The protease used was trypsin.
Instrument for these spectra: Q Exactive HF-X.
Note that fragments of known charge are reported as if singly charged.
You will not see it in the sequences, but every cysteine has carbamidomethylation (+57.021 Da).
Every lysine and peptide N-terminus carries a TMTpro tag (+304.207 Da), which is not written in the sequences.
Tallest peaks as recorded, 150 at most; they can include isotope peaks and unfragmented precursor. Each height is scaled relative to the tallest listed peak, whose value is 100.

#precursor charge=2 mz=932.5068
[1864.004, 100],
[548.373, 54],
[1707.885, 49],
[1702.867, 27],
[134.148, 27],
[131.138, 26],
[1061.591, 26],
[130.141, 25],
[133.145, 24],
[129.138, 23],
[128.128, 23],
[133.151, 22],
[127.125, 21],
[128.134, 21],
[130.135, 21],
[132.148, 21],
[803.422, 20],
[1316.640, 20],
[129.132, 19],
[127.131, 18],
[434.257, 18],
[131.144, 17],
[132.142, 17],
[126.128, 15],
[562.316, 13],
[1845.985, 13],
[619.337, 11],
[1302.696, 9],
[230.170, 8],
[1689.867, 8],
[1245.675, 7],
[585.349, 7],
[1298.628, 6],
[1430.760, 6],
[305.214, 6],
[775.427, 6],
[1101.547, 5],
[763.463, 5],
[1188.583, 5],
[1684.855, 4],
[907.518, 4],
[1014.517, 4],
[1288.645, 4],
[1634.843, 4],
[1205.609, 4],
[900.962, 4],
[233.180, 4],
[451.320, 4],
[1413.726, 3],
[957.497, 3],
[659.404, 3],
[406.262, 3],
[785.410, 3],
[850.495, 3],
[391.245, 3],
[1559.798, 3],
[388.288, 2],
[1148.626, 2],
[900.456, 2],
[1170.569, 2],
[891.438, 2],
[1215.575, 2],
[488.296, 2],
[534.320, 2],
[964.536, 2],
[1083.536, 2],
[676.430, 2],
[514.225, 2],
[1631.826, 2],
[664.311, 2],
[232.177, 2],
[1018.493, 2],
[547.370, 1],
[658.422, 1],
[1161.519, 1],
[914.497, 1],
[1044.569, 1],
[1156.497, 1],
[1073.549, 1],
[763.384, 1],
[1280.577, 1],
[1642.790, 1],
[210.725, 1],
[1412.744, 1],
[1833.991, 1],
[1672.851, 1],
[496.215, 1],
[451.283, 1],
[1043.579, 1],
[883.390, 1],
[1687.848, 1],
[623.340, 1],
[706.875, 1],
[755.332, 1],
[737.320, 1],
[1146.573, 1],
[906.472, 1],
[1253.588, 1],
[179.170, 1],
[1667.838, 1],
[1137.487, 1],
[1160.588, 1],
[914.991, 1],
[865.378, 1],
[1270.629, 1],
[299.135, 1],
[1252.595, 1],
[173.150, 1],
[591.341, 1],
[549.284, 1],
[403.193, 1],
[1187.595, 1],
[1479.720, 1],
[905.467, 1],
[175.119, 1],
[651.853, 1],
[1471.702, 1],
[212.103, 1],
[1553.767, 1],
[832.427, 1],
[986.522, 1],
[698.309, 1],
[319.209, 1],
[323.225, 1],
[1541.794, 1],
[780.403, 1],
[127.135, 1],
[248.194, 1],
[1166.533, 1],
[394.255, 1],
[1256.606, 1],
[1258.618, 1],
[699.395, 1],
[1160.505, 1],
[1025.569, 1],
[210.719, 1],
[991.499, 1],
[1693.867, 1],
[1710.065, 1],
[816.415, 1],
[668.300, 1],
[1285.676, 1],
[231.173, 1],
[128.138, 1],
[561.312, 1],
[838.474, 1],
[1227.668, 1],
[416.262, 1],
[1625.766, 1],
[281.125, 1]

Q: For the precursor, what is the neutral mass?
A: 1862.999 Da, calculated as (m/z − 1.00728) × 2.

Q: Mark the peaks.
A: y1 = 451.320, y2 = 548.373, y3 = 676.430, y4 = 763.463, y5 = 850.495, y6 = 907.518, y7 = 964.536, y8 = 1061.591, y9 = 1148.626, y10 = 1245.675, y10(2+) = 623.340, y11 = 1302.696, y11(2+) = 651.853, y12 = 1430.760, b1 = 434.257, b2 = 562.316, b3 = 619.337, b5 = 803.422, b7 = 957.497, b8 = 1014.517, b9 = 1101.547, b10 = 1188.583, b11 = 1316.640, y3-H2O = 658.422, y3-NH3 = 659.404, y8-H2O = 1043.579, y8-NH3 = 1044.569, y10-H2O = 1227.668, y11-NH3 = 1285.676, y12-H2O = 1412.744, y12-NH3 = 1413.726, y12-H2O(2+) = 706.875, b5-H2O = 785.410, b9-H2O = 1083.536, b10-H2O = 1170.569, b11-H2O = 1298.628, a1 = 406.262, a2 = 534.320, a3 = 591.341, a5 = 775.427, a8 = 986.522, a9 = 1073.549, a10 = 1160.588, a11 = 1288.645, parent = 1864.004, int. PGG = 212.103, int. SPGG = 299.135, int. PGGSSQ = 514.225, whole tag = 305.214, reporter ion = 126.128, reporter ion = 127.125, reporter ion = 127.131, reporter ion = 127.135, reporter ion = 128.128, reporter ion = 128.134, reporter ion = 128.138, reporter ion = 129.132, reporter ion = 129.138, reporter ion = 130.135, reporter ion = 130.141, reporter ion = 131.138, reporter ion = 131.144, reporter ion = 132.142, reporter ion = 132.148, reporter ion = 133.145, reporter ion = 133.151, reporter ion = 134.148

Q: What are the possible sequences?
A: EQGPSPGGSSQPK
Assignment confidence: 99%